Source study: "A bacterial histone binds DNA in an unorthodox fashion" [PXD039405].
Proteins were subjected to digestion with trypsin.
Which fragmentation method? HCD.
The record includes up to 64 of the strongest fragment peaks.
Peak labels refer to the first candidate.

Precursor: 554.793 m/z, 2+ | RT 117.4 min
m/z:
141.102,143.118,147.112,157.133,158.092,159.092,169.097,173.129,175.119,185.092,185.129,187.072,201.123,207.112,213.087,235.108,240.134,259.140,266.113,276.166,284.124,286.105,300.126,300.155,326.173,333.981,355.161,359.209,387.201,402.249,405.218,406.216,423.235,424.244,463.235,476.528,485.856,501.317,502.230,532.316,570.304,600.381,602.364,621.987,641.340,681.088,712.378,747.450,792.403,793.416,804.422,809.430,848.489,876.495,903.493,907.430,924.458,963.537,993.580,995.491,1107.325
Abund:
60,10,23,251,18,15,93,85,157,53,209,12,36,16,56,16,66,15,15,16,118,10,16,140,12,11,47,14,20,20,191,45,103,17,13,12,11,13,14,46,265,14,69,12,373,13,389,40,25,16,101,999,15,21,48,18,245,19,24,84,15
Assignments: 175.119 y1, 276.166 y2, 423.235 y3, 570.304 y4, 641.340 y5, 712.378 y6, 809.430 y7, 405.218 y7^2, 924.458 y8, 995.491 y9, 185.129 b2, 300.155 b3, 158.092 y1-NH3, 259.140 y2-NH3, 792.403 y7-NH3, 907.430 y8-NH3, 157.133 a2, 141.102 PA-CO internal, 169.097 PA internal, 185.092 DP-CO internal, 187.072 AD internal, 213.087 DP internal, 240.134 PAA internal, 284.124 ADP internal, 355.161 ADPA internal, 387.201 PAAF internal
Plausible peptides:
1) LADPAAFFTR (0.99)
Mods: none; Elemental formula: C52H77N13O14; Calculated mass: 1107.5713 Da; Intensity explained: 82%; Bonds covered: 9 of 9; From protein: tRNA modification GTPase MnmE (mnmE, Q6MGL5); Location: 368-377; Taxon: Bdellovibrio bacteriovorus; Residues the ladder does not order: none